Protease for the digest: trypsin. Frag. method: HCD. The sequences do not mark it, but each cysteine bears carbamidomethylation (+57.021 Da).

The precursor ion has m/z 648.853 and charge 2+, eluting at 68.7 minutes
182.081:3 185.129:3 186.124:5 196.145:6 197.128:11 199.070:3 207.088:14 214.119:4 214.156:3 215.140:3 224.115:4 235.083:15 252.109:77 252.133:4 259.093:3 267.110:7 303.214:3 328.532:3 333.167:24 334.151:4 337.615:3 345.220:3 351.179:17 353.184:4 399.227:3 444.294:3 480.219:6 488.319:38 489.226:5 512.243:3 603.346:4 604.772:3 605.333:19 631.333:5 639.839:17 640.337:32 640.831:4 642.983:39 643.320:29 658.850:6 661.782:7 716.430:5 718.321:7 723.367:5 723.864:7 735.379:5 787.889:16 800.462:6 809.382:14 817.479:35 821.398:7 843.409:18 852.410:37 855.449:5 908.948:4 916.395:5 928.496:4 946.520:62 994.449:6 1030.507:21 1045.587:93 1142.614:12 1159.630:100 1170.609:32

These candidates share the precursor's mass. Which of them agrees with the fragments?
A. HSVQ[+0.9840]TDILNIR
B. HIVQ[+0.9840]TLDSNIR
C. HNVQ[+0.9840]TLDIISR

(C)
The counts of b and y ions that match are 1 for A, 1 for B and 11 for C.

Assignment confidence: firm
Fragment assignments: [(186.12, "int NV-CO"), (197.13, "int TL-H2O"), (214.12, "int NV"), (215.14, "int TL"), (224.12, "a2"), (235.08, "b2-NH3"), (252.11, "b2"), (333.17, "b3-H2O"), (334.15, "b3-NH3"), (351.18, "b3"), (480.22, "b4"), (488.32, "y4"), (603.35, "y5"), (639.84, "parent-H2O(2+)"), (640.34, "parent-NH3(2+)"), (716.43, "y6"), (809.38, "b7"), (817.48, "y7"), (946.52, "y8"), (1045.59, "y9"), (1142.61, "y10-NH3"), (1159.63, "y10")]